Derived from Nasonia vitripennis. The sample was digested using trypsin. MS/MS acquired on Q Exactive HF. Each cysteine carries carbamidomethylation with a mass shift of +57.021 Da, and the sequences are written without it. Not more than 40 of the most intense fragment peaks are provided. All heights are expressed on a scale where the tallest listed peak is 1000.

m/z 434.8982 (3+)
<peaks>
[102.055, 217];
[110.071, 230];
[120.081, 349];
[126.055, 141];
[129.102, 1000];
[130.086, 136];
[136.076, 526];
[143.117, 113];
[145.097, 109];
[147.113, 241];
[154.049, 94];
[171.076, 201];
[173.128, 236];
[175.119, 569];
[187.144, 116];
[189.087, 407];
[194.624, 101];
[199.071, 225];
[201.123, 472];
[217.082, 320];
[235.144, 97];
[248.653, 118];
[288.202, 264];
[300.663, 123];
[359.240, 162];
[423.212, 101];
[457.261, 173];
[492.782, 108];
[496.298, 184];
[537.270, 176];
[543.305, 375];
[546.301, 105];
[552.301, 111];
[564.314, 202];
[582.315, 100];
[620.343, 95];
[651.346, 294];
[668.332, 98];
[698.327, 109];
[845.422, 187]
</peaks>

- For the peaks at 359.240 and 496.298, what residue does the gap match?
  Difference 137.058, in line with histidine (H) (residue mass 137.059).

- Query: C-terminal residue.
  Arginine, i.e. R.

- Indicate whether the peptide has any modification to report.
  Negative.

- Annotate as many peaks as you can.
  175.119 -> y1, 120.081 -> imm F, 110.071 -> imm H, 845.422 -> y7, 496.298 -> y4, 537.270 -> y9(2+), 359.240 -> y3, 248.653 -> y4(2+), 423.212 -> y7(2+)

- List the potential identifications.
  #1 TKDIDSFHLAR (confidence 0.99)

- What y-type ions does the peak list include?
  y1, y3, y4, y7 and y9.

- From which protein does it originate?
  Cystathionine beta-synthase (100115316, A0A7M7GAW2), residues 287 to 297.

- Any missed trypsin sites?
  1; cleavage was missed after K2.